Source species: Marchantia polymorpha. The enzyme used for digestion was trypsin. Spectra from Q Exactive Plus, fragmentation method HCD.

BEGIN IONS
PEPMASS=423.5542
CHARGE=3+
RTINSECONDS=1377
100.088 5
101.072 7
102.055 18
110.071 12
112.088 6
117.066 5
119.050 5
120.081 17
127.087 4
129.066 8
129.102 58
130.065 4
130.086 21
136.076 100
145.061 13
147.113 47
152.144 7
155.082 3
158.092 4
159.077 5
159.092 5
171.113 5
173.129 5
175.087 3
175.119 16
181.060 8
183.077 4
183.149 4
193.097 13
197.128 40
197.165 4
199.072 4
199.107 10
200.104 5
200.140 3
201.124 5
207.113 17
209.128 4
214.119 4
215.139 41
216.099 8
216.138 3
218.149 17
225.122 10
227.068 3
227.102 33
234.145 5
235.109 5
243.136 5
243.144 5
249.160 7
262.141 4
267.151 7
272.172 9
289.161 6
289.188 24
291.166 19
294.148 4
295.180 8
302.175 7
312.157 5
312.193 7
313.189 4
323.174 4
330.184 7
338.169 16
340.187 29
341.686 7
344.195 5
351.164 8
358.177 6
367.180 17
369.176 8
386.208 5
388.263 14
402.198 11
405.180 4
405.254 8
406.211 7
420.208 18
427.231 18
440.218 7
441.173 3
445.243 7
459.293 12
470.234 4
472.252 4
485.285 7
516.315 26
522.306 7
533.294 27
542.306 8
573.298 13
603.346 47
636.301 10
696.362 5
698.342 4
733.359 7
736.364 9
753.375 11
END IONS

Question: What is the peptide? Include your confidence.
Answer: KGSATAGYLEGSK
Probability correct: 99%
Alternatives: nothing close

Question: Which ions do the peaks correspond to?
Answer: 147.113 y1, 234.145 y2, 291.166 y3, 420.208 y4, 533.294 y5, 267.151 y5^2, 696.362 y6, 753.375 y7, 344.195 b4, 445.243 b5, 573.298 b7, 736.364 b8, 129.102 y1-H2O, 130.086 y1-NH3, 216.138 y2-H2O, 402.198 y4-H2O, 427.231 b5-H2O, 214.119 b5-H2O^2, 216.099 GSA internal, 102.055 immonium E, 136.076 immonium Y

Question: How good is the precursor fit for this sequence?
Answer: Calculated m/z: 423.5542; error: 0.0 ppm.

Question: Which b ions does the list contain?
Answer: b4, b5, b7 and b8.

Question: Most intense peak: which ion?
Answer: Ion: immonium Y. m/z: 136.076. Corresponds to the immonium ion of tyrosine.

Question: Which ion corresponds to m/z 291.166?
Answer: At m/z 291.166 the ion is y3, which denotes the last 3 residues (GSK), charge 1+.